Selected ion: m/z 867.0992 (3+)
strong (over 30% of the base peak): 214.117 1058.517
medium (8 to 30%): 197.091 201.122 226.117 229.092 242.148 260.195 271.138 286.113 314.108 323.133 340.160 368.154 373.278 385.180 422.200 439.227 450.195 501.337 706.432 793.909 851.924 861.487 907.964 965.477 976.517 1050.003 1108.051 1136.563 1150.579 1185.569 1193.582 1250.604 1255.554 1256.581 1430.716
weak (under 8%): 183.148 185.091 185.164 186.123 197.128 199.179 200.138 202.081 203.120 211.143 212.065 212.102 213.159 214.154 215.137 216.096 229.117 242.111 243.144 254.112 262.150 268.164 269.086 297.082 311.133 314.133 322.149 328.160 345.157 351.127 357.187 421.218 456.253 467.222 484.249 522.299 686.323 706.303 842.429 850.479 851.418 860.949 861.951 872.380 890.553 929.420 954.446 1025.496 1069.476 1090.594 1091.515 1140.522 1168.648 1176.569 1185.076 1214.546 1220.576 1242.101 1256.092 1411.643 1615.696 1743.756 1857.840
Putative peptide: VNNGVWDLDRPLEDDC[+57.0215]SLQLLK (99%)
Elemental formula: C112H179N31O38S; Theoretical neutral mass: 2598.2748 Da; Error: +0.4 ppm; Share of listed intensity explained: 60%; Species: Sparus aurata; Residues the ladder does not order: P11-L12, E13-D14, C16-L18, L21-K22
Fragment annotation: int(PL-CO) = 183.148; a2 = 186.123; b2-NH3 = 197.091; int(SL) = 201.122; int(PL) = 211.143; b2 = 214.117; int(LQ-CO) = 214.154; int(NN) = 229.092; int(DL) = 229.117; int(LQ) = 242.148; y2 = 260.195; int(NGV) = 271.138; int(NNG) = 286.113; b3-NH3 = 311.133; b3 = 328.160; a4 = 357.187; b4-NH3 = 368.154; y3 = 373.278; b4 = 385.180; a5 = 456.253; b5-NH3 = 467.222; b5 = 484.249; y4 = 501.337; y13^2+ = 793.909; y14^2+ = 851.418; y14^2+ 13C = 851.924; y7 = 861.487; y15^2+ = 907.964; y16^2+ = 965.477; y8 = 976.517; y17-NH3^2+ = 1050.003; y17^2+ = 1058.517; y18^2+ = 1108.051; y19^2+ = 1136.563; y20-NH3^2+ = 1185.076; y20-NH3^2+ 13C = 1185.569; y20^2+ = 1193.582; y10 = 1220.576; y21-NH3^2+ = 1242.101; y21^2+ = 1250.604; y12 = 1430.716

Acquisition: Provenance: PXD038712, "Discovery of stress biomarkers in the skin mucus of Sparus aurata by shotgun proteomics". The sample was prepared from Sparus aurata. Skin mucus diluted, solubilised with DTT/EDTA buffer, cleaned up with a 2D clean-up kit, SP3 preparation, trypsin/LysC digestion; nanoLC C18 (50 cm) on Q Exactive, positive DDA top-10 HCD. Experimental condition: material: skin mucus; treatment: hypoxia. Digested with trypsin. Spectrometer: Q Exactive.